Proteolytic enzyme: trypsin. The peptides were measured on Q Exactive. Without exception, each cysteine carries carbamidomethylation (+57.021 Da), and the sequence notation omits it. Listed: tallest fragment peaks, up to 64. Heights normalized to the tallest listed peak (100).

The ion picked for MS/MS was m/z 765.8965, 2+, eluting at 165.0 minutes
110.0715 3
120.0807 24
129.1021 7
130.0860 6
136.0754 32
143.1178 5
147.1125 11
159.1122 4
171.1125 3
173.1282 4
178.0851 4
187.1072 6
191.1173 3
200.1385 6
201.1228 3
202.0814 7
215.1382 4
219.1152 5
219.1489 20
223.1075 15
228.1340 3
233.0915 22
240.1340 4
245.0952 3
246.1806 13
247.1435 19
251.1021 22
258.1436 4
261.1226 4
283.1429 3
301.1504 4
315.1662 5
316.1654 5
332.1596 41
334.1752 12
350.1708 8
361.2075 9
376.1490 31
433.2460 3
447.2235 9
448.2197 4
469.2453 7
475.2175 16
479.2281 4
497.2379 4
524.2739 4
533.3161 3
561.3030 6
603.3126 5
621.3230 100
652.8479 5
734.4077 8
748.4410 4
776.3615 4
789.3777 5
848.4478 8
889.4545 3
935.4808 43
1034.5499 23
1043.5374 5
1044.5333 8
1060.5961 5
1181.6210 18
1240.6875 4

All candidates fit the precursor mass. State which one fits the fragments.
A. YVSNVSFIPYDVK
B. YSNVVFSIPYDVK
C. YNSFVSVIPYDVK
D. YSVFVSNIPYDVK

The answer is D. Ion matches (b and y): 8 for A, 7 for B, 6 for C and 13 for D.

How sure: 99%
Peak identities:
621.3230,y5
935.4808,y8
332.1596,b3-18
136.0754,immonium Y
376.1490,PYD internal
120.0807,immonium F
1034.5499,y9
251.1021,b2
233.0915,b2-18
219.1489,VF-28 internal
247.1435,VF internal
1181.6210,y10
475.2175,PYDV internal
223.1075,a2
246.1806,y2
334.1752,SVF internal
147.1125,y1
361.2075,y3
350.1708,b3
734.4077,y6
848.4478,y7
129.1021,y1-18
202.0814,SN internal
469.2453,a4
200.1385,NI-28 internal
130.0860,y1-17
187.1072,SV internal
315.1662,SNI internal
603.3126,y5-18
316.1654,SVF-18 internal
479.2281,b4-18
159.1122,SV-28 internal
497.2379,b4
448.2197,FVSN internal
261.1226,PY internal
524.2739,y4
301.1504,VSN internal
433.2460,SVFV internal
228.1340,NI internal